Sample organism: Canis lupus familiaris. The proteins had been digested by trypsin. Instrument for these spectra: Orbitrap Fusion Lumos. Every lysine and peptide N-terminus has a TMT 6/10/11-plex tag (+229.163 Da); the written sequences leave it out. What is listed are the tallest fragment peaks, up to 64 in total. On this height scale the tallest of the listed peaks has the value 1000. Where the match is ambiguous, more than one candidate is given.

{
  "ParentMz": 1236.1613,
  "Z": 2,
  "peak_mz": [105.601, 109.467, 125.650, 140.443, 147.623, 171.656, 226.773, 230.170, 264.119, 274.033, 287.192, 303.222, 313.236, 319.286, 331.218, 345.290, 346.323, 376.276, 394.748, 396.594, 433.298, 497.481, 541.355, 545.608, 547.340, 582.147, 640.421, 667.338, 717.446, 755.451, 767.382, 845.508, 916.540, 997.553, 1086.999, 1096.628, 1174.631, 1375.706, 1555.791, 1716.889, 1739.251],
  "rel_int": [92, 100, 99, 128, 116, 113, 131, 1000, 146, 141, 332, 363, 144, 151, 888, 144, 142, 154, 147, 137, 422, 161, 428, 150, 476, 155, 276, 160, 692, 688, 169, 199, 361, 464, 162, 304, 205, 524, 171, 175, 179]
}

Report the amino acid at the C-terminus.
Lysine, i.e. K.

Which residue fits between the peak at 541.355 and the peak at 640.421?
Delta = 99.066; match: valine (V) (residue mass 99.068).

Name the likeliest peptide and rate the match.
TPLVDQNVSNEEAQGINGK - almost certain

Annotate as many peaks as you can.
cleaved tag (230.170), b1 (331.218), y5 (717.446), b5 (755.451), y11 (1375.706), y3 (547.340), b7 (997.553), b3 (541.355), y2 (433.298), a1 (303.222), y7 (916.540), b8 (1096.628), b4 (640.421), y9 (1174.631), y6 (845.508), y14 (1716.889), b12 (1555.791), internal-PLVDQN (667.338), y1 (376.276)

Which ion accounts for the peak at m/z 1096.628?
The ion observed at m/z 1096.628 is b8. It represents the first 8 residues (TPLVDQNV), charge 1+.

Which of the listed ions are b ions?
b1, b3, b4, b5, b7, b8 and b12.

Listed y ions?
y1, y2, y3, y5, y6, y7, y9, y11 and y14.

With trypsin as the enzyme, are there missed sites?
No.